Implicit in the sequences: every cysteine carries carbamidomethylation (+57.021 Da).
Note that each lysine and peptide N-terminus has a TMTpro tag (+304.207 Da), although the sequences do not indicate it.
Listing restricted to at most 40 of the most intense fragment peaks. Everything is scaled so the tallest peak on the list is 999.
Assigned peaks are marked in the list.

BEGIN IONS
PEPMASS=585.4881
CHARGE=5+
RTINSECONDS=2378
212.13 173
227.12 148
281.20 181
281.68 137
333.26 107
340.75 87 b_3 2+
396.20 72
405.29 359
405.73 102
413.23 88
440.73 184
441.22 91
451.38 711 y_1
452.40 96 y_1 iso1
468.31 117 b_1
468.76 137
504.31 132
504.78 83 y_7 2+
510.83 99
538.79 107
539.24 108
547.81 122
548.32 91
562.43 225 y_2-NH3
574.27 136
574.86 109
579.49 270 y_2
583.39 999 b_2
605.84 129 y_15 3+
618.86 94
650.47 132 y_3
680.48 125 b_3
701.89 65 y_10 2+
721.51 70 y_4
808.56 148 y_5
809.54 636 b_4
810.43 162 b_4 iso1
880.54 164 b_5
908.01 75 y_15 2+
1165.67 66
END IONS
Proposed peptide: YDPEAASAPGSGNPCHEASAAQK
Assignment confidence: very strong
Competing matches: -
Calculated mass: 2922.4063 Da; Error: -0.8 ppm; Matched intensity: 60%; Cleavages seen: 13 of 22; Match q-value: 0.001; Source protein: Dermcidin (DCD, P81605); Organism: Homo sapiens; Measured neutral mass: 2922.404 Da; Specificity: one end was not made by the enzyme

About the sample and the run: Species: Homo sapiens. The study examines how oxidative stress triggers dynein-driven perinuclear clustering of organelles and whether this changes dynein's protein interactions. Dynein was immunoprecipitated from human cells under oxidative stress and control conditions, and co-precipitated proteins were quantified by TMT multiplexing. Proteolysis was carried out with trypsin. Measured on Orbitrap Eclipse (HCD). The fragment scans are low resolution (about ±0.5 m/z).